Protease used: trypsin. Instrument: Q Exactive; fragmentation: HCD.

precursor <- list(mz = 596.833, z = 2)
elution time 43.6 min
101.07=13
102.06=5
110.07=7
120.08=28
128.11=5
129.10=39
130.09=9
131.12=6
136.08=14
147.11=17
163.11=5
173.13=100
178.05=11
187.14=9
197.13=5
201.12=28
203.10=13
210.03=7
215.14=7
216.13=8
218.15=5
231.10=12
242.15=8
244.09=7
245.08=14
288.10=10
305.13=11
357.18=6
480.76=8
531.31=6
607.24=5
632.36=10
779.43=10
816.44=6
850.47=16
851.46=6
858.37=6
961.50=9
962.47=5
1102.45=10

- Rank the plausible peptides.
  - LTQAFTEALAK	0.99

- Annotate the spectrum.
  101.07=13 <immonium Q>
102.06=5 <immonium E>
110.07=7 <unknown>
120.08=28 <immonium F>
128.11=5 <unknown>
129.10=39 <y_1-H2O>
130.09=9 <y_1-NH3>
131.12=6 <unknown>
136.08=14 <unknown>
147.11=17 <y_1>
163.11=5 <unknown>
173.13=100 <unknown>
178.05=11 <unknown>
187.14=9 <a_2>
197.13=5 <b_2-H2O>
201.12=28 <y_2-NH3>
203.10=13 <unknown>
210.03=7 <unknown>
215.14=7 <b_2>
216.13=8 <unknown>
218.15=5 <y_2>
231.10=12 <unknown>
242.15=8 <unknown>
244.09=7 <unknown>
245.08=14 <unknown>
288.10=10 <unknown>
305.13=11 <unknown>
357.18=6 <unknown>
480.76=8 <y_9-H2O++>
531.31=6 <y_5>
607.24=5 <unknown>
632.36=10 <y_6>
779.43=10 <y_7>
816.44=6 <unknown>
850.47=16 <y_8>
851.46=6 <unknown>
858.37=6 <unknown>
961.50=9 <y_9-NH3>
962.47=5 <unknown>
1102.45=10 <unknown>

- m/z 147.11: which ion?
  Ion: y_1. m/z: 147.11. Corresponds to the last residue (K), charge 1+.

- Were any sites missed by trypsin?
  None present.